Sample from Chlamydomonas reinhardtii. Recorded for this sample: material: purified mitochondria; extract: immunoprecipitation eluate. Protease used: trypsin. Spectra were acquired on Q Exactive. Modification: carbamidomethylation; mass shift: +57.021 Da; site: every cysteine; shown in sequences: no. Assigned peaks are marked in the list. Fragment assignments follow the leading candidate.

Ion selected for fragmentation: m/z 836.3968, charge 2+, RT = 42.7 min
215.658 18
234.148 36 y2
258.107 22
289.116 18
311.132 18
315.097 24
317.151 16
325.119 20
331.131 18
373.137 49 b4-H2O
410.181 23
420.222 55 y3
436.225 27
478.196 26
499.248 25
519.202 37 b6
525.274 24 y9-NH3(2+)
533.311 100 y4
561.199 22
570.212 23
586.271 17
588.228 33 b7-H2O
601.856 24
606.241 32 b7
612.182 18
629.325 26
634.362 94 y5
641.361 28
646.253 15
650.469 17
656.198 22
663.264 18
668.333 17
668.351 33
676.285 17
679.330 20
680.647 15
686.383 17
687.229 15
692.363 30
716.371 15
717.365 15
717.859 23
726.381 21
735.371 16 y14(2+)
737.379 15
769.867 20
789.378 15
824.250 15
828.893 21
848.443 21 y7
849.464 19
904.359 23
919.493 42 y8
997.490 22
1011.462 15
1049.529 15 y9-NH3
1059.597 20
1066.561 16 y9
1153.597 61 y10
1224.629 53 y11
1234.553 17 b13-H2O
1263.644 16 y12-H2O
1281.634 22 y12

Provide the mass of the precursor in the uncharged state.
1670.779 Da, calculated as (m/z − 1.00728) × 2.

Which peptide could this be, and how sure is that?
#1 DSSTGASFADVTLWSK (prob. 99%)